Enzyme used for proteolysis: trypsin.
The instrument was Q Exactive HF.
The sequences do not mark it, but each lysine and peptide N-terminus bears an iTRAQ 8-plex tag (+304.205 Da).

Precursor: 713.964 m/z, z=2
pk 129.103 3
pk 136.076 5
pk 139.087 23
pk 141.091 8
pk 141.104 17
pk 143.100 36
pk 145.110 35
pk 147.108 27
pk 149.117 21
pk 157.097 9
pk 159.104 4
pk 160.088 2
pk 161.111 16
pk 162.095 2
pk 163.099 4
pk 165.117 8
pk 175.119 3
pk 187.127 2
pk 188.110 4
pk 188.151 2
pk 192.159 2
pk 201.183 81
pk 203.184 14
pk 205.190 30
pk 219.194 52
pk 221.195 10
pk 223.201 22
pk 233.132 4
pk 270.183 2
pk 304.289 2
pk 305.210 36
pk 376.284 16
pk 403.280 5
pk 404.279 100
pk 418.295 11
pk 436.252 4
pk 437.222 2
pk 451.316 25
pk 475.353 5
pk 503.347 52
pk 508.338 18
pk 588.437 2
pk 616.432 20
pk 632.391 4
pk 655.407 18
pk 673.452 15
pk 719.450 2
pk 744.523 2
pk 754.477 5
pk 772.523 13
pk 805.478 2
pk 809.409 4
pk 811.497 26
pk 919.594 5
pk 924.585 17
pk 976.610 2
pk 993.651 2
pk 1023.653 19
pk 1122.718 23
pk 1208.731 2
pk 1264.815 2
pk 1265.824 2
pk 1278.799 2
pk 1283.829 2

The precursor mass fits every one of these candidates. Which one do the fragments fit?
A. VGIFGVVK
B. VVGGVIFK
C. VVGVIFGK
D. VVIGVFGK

VVIGVFGK (D). Series b and y, matched ions: 4 for A, 6 for B, 10 for C and 14 for D.

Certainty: firm
Ions assigned: y1 at 451.316 | y2 at 508.338 | y3 at 655.407 | y4 at 754.477 | y5 at 811.497 | y6 at 924.585 | y7 at 1023.653 | b1 at 404.279 | b2 at 503.347 | b3 at 616.432 | b4 at 673.452 | b5 at 772.523 | b6 at 919.594 | b7 at 976.610 | a1 at 376.284 | a2 at 475.353 | a3 at 588.437 | a5 at 744.523 | tag ion at 305.210